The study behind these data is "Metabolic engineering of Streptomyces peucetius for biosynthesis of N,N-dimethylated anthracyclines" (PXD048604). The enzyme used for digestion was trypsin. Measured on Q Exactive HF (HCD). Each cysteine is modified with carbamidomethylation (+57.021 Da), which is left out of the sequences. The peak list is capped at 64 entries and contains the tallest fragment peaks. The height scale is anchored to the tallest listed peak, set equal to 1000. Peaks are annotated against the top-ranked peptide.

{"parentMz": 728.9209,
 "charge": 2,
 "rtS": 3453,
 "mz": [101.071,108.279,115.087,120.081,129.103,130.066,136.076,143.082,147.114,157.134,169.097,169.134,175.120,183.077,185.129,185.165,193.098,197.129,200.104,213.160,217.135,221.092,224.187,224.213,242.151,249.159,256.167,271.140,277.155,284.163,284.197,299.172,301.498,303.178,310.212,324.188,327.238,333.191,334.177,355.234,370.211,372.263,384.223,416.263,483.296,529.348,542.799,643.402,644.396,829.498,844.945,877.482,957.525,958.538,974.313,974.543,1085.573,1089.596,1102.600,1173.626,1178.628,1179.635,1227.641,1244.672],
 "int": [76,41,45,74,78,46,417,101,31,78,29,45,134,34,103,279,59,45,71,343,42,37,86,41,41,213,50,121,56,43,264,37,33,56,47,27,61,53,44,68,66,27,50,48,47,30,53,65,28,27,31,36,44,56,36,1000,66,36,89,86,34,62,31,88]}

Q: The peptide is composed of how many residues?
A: A total of 14 residues.

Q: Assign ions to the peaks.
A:
175.120	y1
303.178	y3
416.263	y4
529.348	y5
877.482	y8
974.543	y9
1102.600	y10
1173.626	y11
1244.672	y12
213.160	b2
284.197	b3
355.234	b4
483.296	b5
957.525	y9-17
1085.573	y10-17
542.799	y10-18^2
1227.641	y12-17
185.165	a2
327.238	a4
115.087	internal AA-28
143.082	internal AA
157.134	internal LA-28
185.129	internal LA
200.104	internal AQ
242.151	internal LGA
256.167	internal LAA
271.140	internal AAQ
384.223	internal LAAQ
101.071	imm. Q
120.081	imm. F

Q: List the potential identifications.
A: VLAAQPFSNLLGAR 99%

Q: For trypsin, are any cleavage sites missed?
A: There are none.

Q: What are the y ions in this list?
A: y1, y3, y4, y5, y8, y9, y10, y11 and y12.